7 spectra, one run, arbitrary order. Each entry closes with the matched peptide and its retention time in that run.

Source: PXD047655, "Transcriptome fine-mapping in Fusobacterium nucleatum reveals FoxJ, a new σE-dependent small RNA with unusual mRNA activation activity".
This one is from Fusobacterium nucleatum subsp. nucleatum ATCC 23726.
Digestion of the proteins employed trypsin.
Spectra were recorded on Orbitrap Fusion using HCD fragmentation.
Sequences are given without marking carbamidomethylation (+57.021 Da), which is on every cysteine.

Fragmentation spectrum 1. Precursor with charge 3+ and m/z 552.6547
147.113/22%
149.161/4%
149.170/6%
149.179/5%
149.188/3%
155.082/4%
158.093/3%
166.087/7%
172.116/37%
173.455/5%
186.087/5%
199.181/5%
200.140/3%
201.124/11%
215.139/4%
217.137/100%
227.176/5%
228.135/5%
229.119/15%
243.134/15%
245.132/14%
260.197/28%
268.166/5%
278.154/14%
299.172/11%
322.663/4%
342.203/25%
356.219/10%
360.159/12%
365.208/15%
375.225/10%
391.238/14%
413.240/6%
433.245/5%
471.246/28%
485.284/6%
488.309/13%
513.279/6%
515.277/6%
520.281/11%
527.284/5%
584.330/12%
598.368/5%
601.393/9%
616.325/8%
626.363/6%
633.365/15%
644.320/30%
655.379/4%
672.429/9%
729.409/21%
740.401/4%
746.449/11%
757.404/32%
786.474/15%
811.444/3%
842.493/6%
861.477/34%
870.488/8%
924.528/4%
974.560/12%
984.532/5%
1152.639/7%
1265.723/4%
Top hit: MLNREIINALLDIK, confident, 99%
Annotation:
147.113/22% "y1"
149.161/4% "unassigned"
149.170/6% "unassigned"
149.179/5% "unassigned"
149.188/3% "unassigned"
155.082/4% "unassigned"
158.093/3% "unassigned"
166.087/7% "unassigned"
172.116/37% "unassigned"
173.455/5% "unassigned"
186.087/5% "unassigned"
199.181/5% "unassigned"
200.140/3% "unassigned"
201.124/11% "unassigned"
215.139/4% "unassigned"
217.137/100% "a2"
227.176/5% "unassigned"
228.135/5% "unassigned"
229.119/15% "unassigned"
243.134/15% "unassigned"
245.132/14% "b2"
260.197/28% "y2"
268.166/5% "unassigned"
278.154/14% "unassigned"
299.172/11% "int. INA"
322.663/4% "b5^2"
342.203/25% "int. LLD"
356.219/10% "int. EII"
360.159/12% "unassigned"
365.208/15% "unassigned"
375.225/10% "y3"
391.238/14% "unassigned"
413.240/6% "int. ALLD"
433.245/5% "unassigned"
471.246/28% "unassigned"
485.284/6% "unassigned"
488.309/13% "y4"
513.279/6% "int. LNRE"
515.277/6% "b4"
520.281/11% "unassigned"
527.284/5% "unassigned"
584.330/12% "unassigned"
598.368/5% "unassigned"
601.393/9% "y5"
616.325/8% "a5"
626.363/6% "unassigned"
633.365/15% "unassigned"
644.320/30% "b5"
655.379/4% "unassigned"
672.429/9% "y6"
729.409/21% "a6"
740.401/4% "unassigned"
746.449/11% "unassigned"
757.404/32% "b6"
786.474/15% "y7"
811.444/3% "unassigned"
842.493/6% "a7"
861.477/34% "unassigned"
870.488/8% "b7"
924.528/4% "unassigned"
974.560/12% "unassigned"
984.532/5% "b8"
1152.639/7% "unassigned"
1265.723/4% "unassigned"
RT (min): 120.2

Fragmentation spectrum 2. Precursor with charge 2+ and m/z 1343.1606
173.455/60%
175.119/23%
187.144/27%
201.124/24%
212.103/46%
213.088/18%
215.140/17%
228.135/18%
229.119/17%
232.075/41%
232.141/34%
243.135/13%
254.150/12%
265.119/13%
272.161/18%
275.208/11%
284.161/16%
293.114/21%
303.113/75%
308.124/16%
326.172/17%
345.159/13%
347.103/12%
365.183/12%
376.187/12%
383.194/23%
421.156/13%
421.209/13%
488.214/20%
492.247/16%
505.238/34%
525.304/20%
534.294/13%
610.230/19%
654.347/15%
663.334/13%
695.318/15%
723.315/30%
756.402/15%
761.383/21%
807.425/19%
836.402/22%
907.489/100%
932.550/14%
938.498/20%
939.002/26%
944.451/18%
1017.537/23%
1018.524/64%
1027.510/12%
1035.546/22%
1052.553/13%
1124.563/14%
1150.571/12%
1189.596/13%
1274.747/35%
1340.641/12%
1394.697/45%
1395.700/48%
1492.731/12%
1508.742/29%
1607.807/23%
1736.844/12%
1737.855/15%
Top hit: ACAISGYLLEVNPFDQPGVESYKK, confident, 99%
Annotation:
173.455/60% "unassigned"
175.119/23% "unassigned"
187.144/27% "unassigned"
201.124/24% "unassigned"
212.103/46% "unassigned"
213.088/18% "unassigned"
215.140/17% "unassigned"
228.135/18% "unassigned"
229.119/17% "unassigned"
232.075/41% "b2"
232.141/34% "unassigned"
243.135/13% "unassigned"
254.150/12% "int. PGV"
265.119/13% "unassigned"
272.161/18% "int. AIS"
275.208/11% "y2"
284.161/16% "unassigned"
293.114/21% "unassigned"
303.113/75% "b3"
308.124/16% "int. SGY"
326.172/17% "unassigned"
345.159/13% "int. CAI"
347.103/12% "unassigned"
365.183/12% "unassigned"
376.187/12% "unassigned"
383.194/23% "int. PGVE"
421.156/13% "unassigned"
421.209/13% "int. ISGY"
488.214/20% "int. PFDQ"
492.247/16% "unassigned"
505.238/34% "unassigned"
525.304/20% "y4"
534.294/13% "unassigned"
610.230/19% "unassigned"
654.347/15% "y5"
663.334/13% "unassigned"
695.318/15% "a7"
723.315/30% "b7"
756.402/15% "unassigned"
761.383/21% "unassigned"
807.425/19% "unassigned"
836.402/22% "b8"
907.489/100% "y8"
932.550/14% "unassigned"
938.498/20% "unassigned"
939.002/26% "unassigned"
944.451/18% "unassigned"
1017.537/23% "y9-H2O"
1018.524/64% "y9-NH3"
1027.510/12% "unassigned"
1035.546/22% "y9"
1052.553/13% "unassigned"
1124.563/14% "unassigned"
1150.571/12% "y10"
1189.596/13% "unassigned"
1274.747/35% "unassigned"
1340.641/12% "unassigned"
1394.697/45% "y12"
1395.700/48% "y12 iso1"
1492.731/12% "unassigned"
1508.742/29% "y13"
1607.807/23% "y14"
1736.844/12% "y15"
1737.855/15% "y15 iso1"
RT (min): 109.5

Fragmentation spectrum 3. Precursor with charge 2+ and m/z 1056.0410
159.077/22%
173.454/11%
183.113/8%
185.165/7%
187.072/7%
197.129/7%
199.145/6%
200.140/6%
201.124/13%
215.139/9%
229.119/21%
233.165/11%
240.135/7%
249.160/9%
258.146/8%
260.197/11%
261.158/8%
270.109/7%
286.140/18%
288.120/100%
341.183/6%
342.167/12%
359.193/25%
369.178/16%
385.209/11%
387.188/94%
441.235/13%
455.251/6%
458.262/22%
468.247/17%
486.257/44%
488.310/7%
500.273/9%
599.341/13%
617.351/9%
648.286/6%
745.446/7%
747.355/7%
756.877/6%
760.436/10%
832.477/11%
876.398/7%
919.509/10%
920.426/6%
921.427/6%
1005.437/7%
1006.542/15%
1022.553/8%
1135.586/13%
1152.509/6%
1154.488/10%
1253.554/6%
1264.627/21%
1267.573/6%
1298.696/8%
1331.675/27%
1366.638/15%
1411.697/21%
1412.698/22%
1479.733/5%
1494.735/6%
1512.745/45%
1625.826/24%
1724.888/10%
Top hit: TGEVVITFEESSSKEEVIK, confident, 99%
Annotation:
159.077/22% "b2"
173.454/11% "unassigned"
183.113/8% "unassigned"
185.165/7% "unassigned"
187.072/7% "int. GE"
197.129/7% "int. IT-H2O"
199.145/6% "int. VV"
200.140/6% "unassigned"
201.124/13% "int. EV-CO"
215.139/9% "int. IT"
229.119/21% "int. EV"
233.165/11% "unassigned"
240.135/7% "int. KE-H2O"
249.160/9% "unassigned"
258.146/8% "int. KE"
260.197/11% "y2"
261.158/8% "unassigned"
270.109/7% "b3-H2O"
286.140/18% "int. GEV"
288.120/100% "b3"
341.183/6% "unassigned"
342.167/12% "unassigned"
359.193/25% "a4"
369.178/16% "b4-H2O"
385.209/11% "int. GEVV"
387.188/94% "b4"
441.235/13% "unassigned"
455.251/6% "unassigned"
458.262/22% "a5"
468.247/17% "b5-H2O"
486.257/44% "b5"
488.310/7% "y4"
500.273/9% "unassigned"
599.341/13% "b6"
617.351/9% "y5"
648.286/6% "unassigned"
745.446/7% "y6"
747.355/7% "unassigned"
756.877/6% "y13^2"
760.436/10% "unassigned"
832.477/11% "y7"
876.398/7% "unassigned"
919.509/10% "y8"
920.426/6% "unassigned"
921.427/6% "unassigned"
1005.437/7% "unassigned"
1006.542/15% "y9"
1022.553/8% "unassigned"
1135.586/13% "y10"
1152.509/6% "unassigned"
1154.488/10% "unassigned"
1253.554/6% "unassigned"
1264.627/21% "y11"
1267.573/6% "unassigned"
1298.696/8% "unassigned"
1331.675/27% "unassigned"
1366.638/15% "b13"
1411.697/21% "y12"
1412.698/22% "y12 iso1"
1479.733/5% "unassigned"
1494.735/6% "b14"
1512.745/45% "y13"
1625.826/24% "y14"
1724.888/10% "y15"
RT (min): 80.9

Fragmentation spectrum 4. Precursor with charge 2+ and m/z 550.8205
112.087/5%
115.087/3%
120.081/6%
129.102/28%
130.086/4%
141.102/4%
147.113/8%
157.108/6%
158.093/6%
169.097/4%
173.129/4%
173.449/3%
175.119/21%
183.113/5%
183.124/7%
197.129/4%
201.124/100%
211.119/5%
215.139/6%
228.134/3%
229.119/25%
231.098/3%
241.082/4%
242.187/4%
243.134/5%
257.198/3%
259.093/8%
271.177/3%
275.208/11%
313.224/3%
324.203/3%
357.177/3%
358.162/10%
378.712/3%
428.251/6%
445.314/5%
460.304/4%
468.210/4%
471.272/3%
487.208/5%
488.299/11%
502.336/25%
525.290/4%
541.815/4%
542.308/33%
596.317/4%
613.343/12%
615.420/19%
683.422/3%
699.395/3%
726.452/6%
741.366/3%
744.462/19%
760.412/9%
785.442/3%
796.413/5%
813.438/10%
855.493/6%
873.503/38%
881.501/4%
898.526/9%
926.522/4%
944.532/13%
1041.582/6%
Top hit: RAIFPNGGLR, confident, 99%
Annotation:
112.087/5% "immonium R-NH3"
115.087/3% "unassigned"
120.081/6% "immonium F"
129.102/28% "unassigned"
130.086/4% "unassigned"
141.102/4% "unassigned"
147.113/8% "unassigned"
157.108/6% "y1-H2O"
158.093/6% "y1-NH3"
169.097/4% "unassigned"
173.129/4% "unassigned"
173.449/3% "unassigned"
175.119/21% "y1"
183.113/5% "unassigned"
183.124/7% "unassigned"
197.129/4% "unassigned"
201.124/100% "unassigned"
211.119/5% "b2-NH3"
215.139/6% "unassigned"
228.134/3% "int. GGL"
229.119/25% "unassigned"
231.098/3% "unassigned"
241.082/4% "unassigned"
242.187/4% "unassigned"
243.134/5% "unassigned"
257.198/3% "unassigned"
259.093/8% "unassigned"
271.177/3% "y2-NH3"
275.208/11% "unassigned"
313.224/3% "unassigned"
324.203/3% "b3-NH3"
357.177/3% "unassigned"
358.162/10% "unassigned"
378.712/3% "b7^2"
428.251/6% "unassigned"
445.314/5% "unassigned"
460.304/4% "a4"
468.210/4% "unassigned"
471.272/3% "b4-NH3"
487.208/5% "unassigned"
488.299/11% "b4"
502.336/25% "unassigned"
525.290/4% "unassigned"
541.815/4% "precursor-H2O^2"
542.308/33% "precursor-NH3^2"
596.317/4% "y6-NH3"
613.343/12% "y6"
615.420/19% "unassigned"
683.422/3% "unassigned"
699.395/3% "b6"
726.452/6% "unassigned"
741.366/3% "unassigned"
744.462/19% "unassigned"
760.412/9% "y7"
785.442/3% "a8"
796.413/5% "b8-NH3"
813.438/10% "b8"
855.493/6% "unassigned"
873.503/38% "y8"
881.501/4% "unassigned"
898.526/9% "a9"
926.522/4% "b9"
944.532/13% "y9"
1041.582/6% "unassigned"
Another precursor seems to contribute: DLEEIGGLKK (2+), giving 147.113: y1 | 229.119: b2 | 275.208: y2 | 358.162: b3 | 445.314: y4 | 487.208: b4 | 502.336: y5 | 615.420: y6 | 744.462: y7
RT (min): 60.3

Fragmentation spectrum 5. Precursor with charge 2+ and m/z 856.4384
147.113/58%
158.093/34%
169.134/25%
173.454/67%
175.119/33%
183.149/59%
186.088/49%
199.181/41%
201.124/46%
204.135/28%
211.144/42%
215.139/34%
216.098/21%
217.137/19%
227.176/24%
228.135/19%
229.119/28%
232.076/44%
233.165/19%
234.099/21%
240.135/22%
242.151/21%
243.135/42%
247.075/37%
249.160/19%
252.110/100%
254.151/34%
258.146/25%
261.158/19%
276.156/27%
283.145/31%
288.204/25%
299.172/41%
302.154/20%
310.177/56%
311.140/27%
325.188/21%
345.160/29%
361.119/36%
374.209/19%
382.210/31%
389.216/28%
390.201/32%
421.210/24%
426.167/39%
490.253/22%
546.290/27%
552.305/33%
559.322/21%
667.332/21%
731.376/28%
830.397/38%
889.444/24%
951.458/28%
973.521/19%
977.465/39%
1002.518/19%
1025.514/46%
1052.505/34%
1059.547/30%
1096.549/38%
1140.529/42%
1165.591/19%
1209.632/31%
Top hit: NALTFLTGYANGVADGK, confident, 99%
Annotation:
147.113/58% "y1"
158.093/34% "a2"
169.134/25% "unassigned"
173.454/67% "unassigned"
175.119/33% "unassigned"
183.149/59% "unassigned"
186.088/49% "b2"
199.181/41% "unassigned"
201.124/46% "unassigned"
204.135/28% "y2"
211.144/42% "unassigned"
215.139/34% "unassigned"
216.098/21% "unassigned"
217.137/19% "unassigned"
227.176/24% "unassigned"
228.135/19% "unassigned"
229.119/28% "unassigned"
232.076/44% "unassigned"
233.165/19% "unassigned"
234.099/21% "unassigned"
240.135/22% "unassigned"
242.151/21% "unassigned"
243.135/42% "unassigned"
247.075/37% "unassigned"
249.160/19% "unassigned"
252.110/100% "unassigned"
254.151/34% "unassigned"
258.146/25% "unassigned"
261.158/19% "unassigned"
276.156/27% "unassigned"
283.145/31% "unassigned"
288.204/25% "unassigned"
299.172/41% "b3"
302.154/20% "unassigned"
310.177/56% "unassigned"
311.140/27% "unassigned"
325.188/21% "unassigned"
345.160/29% "unassigned"
361.119/36% "unassigned"
374.209/19% "unassigned"
382.210/31% "b4-H2O"
389.216/28% "unassigned"
390.201/32% "y4"
421.210/24% "unassigned"
426.167/39% "unassigned"
490.253/22% "unassigned"
546.290/27% "y6"
552.305/33% "unassigned"
559.322/21% "unassigned"
667.332/21% "unassigned"
731.376/28% "y8"
830.397/38% "unassigned"
889.444/24% "unassigned"
951.458/28% "y10"
973.521/19% "unassigned"
977.465/39% "unassigned"
1002.518/19% "unassigned"
1025.514/46% "unassigned"
1052.505/34% "y11"
1059.547/30% "unassigned"
1096.549/38% "unassigned"
1140.529/42% "unassigned"
1165.591/19% "y12"
1209.632/31% "unassigned"
RT (min): 108.3

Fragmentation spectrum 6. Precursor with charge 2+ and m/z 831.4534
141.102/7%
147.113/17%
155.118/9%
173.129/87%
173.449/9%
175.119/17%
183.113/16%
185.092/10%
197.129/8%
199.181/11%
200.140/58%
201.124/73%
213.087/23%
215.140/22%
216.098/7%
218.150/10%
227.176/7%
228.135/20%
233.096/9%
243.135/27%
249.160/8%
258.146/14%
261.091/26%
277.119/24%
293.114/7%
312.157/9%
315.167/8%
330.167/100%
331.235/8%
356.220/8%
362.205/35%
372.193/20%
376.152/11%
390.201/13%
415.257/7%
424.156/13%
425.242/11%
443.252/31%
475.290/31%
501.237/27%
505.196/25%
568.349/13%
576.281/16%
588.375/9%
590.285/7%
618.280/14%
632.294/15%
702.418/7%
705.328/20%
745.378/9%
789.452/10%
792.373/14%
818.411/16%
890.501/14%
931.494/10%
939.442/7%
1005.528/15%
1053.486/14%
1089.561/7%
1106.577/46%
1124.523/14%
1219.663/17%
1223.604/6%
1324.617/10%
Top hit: SIELITDTSNILSQK, confident, 99%
Annotation:
141.102/7% "unassigned"
147.113/17% "y1"
155.118/9% "unassigned"
173.129/87% "a2"
173.449/9% "unassigned"
175.119/17% "unassigned"
183.113/16% "b2-H2O"
185.092/10% "unassigned"
197.129/8% "int. IT-H2O"
199.181/11% "int. LI-CO"
200.140/58% "unassigned"
201.124/73% "b2"
213.087/23% "unassigned"
215.140/22% "int. IT"
216.098/7% "int. SQ"
218.150/10% "unassigned"
227.176/7% "int. LI"
228.135/20% "unassigned"
233.096/9% "unassigned"
243.135/27% "int. IE"
249.160/8% "unassigned"
258.146/14% "y2-NH3"
261.091/26% "unassigned"
277.119/24% "unassigned"
293.114/7% "unassigned"
312.157/9% "b3-H2O"
315.167/8% "int. SNI"
330.167/100% "b3"
331.235/8% "unassigned"
356.220/8% "int. IEL"
362.205/35% "y3"
372.193/20% "unassigned"
376.152/11% "unassigned"
390.201/13% "unassigned"
415.257/7% "a4"
424.156/13% "unassigned"
425.242/11% "b4-H2O"
443.252/31% "b4"
475.290/31% "y4"
501.237/27% "unassigned"
505.196/25% "unassigned"
568.349/13% "unassigned"
576.281/16% "unassigned"
588.375/9% "y5"
590.285/7% "unassigned"
618.280/14% "unassigned"
632.294/15% "unassigned"
702.418/7% "y6"
705.328/20% "unassigned"
745.378/9% "unassigned"
789.452/10% "y7"
792.373/14% "unassigned"
818.411/16% "unassigned"
890.501/14% "y8"
931.494/10% "unassigned"
939.442/7% "unassigned"
1005.528/15% "y9"
1053.486/14% "unassigned"
1089.561/7% "unassigned"
1106.577/46% "y10"
1124.523/14% "unassigned"
1219.663/17% "y11"
1223.604/6% "unassigned"
1324.617/10% "unassigned"
Another precursor seems to contribute: NLPDYEIIEWNEK (2+), giving 228.135: b2 | 390.201: y3 | 576.281: y4 | 705.328: y5 | 818.411: y6 | 931.494: y7 | 1223.604: y9
RT (min): 98.9

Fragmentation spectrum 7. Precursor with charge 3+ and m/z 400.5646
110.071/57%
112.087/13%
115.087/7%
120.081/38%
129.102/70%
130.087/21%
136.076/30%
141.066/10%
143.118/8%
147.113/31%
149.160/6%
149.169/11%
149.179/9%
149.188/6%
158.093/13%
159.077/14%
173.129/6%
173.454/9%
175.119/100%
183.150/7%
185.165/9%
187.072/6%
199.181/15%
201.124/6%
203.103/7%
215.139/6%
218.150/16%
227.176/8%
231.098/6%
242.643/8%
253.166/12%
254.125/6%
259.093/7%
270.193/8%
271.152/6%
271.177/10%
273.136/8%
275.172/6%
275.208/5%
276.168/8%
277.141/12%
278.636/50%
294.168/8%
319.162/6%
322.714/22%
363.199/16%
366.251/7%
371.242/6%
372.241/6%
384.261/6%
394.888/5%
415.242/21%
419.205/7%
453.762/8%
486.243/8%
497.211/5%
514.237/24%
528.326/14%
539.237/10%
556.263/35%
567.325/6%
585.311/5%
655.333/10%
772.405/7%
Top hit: HRFDVITRR, confident, 99%
Annotation:
110.071/57% "immonium H"
112.087/13% "immonium R-NH3"
115.087/7% "unassigned"
120.081/38% "immonium F"
129.102/70% "unassigned"
130.087/21% "unassigned"
136.076/30% "unassigned"
141.066/10% "unassigned"
143.118/8% "unassigned"
147.113/31% "unassigned"
149.160/6% "unassigned"
149.169/11% "unassigned"
149.179/9% "unassigned"
149.188/6% "unassigned"
158.093/13% "y1-NH3"
159.077/14% "unassigned"
173.129/6% "unassigned"
173.454/9% "unassigned"
175.119/100% "y1"
183.150/7% "unassigned"
185.165/9% "unassigned"
187.072/6% "unassigned"
199.181/15% "unassigned"
201.124/6% "unassigned"
203.103/7% "unassigned"
215.139/6% "int. IT"
218.150/16% "unassigned"
227.176/8% "unassigned"
231.098/6% "unassigned"
242.643/8% "unassigned"
253.166/12% "unassigned"
254.125/6% "unassigned"
259.093/7% "unassigned"
270.193/8% "unassigned"
271.152/6% "unassigned"
271.177/10% "unassigned"
273.136/8% "unassigned"
275.172/6% "unassigned"
275.208/5% "unassigned"
276.168/8% "unassigned"
277.141/12% "b2-NH3"
278.636/50% "b4^2"
294.168/8% "b2"
319.162/6% "b5-H2O^2"
322.714/22% "y5^2"
363.199/16% "unassigned"
366.251/7% "unassigned"
371.242/6% "int. ITR"
372.241/6% "unassigned"
384.261/6% "unassigned"
394.888/5% "precursor-NH3^3"
415.242/21% "y3-NH3"
419.205/7% "int. RFD"
453.762/8% "y7^2"
486.243/8% "unassigned"
497.211/5% "unassigned"
514.237/24% "unassigned"
528.326/14% "y4-NH3"
539.237/10% "b4-NH3"
556.263/35% "b4"
567.325/6% "unassigned"
585.311/5% "unassigned"
655.333/10% "b5"
772.405/7% "unassigned"
RT (min): 41.1